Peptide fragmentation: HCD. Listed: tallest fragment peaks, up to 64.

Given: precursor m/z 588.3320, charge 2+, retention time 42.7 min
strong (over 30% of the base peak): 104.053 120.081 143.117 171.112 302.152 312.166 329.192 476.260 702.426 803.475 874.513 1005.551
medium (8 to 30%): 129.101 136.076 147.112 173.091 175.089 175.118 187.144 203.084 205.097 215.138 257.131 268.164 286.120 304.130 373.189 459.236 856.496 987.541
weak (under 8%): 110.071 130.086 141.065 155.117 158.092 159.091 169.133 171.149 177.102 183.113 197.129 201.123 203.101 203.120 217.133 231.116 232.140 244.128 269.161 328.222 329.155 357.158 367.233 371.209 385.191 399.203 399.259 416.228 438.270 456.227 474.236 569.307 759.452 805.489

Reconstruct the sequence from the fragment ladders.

The precursor at m/z 588.3320, charge 2+, has a neutral mass of 1174.649 Da.

Beginning at water plus a proton (19.018), read the y ions from the C-terminus:
y1 175.118: +156.100 = R
y2 232.140: +57.022 = G
y3 329.192: +97.052 = P
y4 476.260: +147.068 = F
y6 702.426: +226.166 = a gap consistent with L/I + L/I
y7 803.475: +101.049 = T
y8 874.513: +71.038 = A
y9 1005.551: +131.038 = M
From: last y ion; to: whole peptide (MH+); difference: 170.11 = perhaps A + V, or G + L/I (order unknown)

b ions read from the N-terminal end; the starting point is a proton (1.007):
b2 171.112: +170.105 = perhaps A + V, or G + L/I (order unknown)
b3 302.152: +131.040 = M
b4 373.189: +71.037 = A
b5 474.236: +101.047 = T

So far the sequence reads <gap 170.105>MAT<gap 226.166>FPGR, with masses in place of the unread parts.

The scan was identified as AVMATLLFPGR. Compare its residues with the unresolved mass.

AV weighs 170.106, for the gap of 170.105.
LL weighs 226.168, for the gap of 226.166.
The whole peptide comes to 1174.653 Da, against 1174.649 measured.

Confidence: very high
Annotation: {"143.117": "a2", "476.260": "y4", "803.475": "y7", "171.112": "b2", "329.192": "y3", "874.513": "y8", "104.053": "immonium M", "702.426": "y6", "1005.551": "y9", "120.081": "immonium F", "312.166": "y3-NH3", "302.152": "b3", "175.118": "y1", "286.120": "internal MAT-H2O", "203.084": "internal MA", "175.089": "internal MA-CO", "187.144": "internal TL-CO", "304.130": "internal MAT", "373.189": "b4", "215.138": "internal TL", "459.236": "y4-NH3", "856.496": "y8-H2O", "173.091": "internal AT", "987.541": "y9-H2O", "456.227": "b5-H2O", "569.307": "b6-H2O", "399.259": "internal ATLL", "158.092": "y1-NH3", "197.129": "internal TL-H2O", "328.222": "internal TLL", "232.140": "y2", "203.120": "internal VM-CO", "474.236": "b5", "231.116": "internal VM"}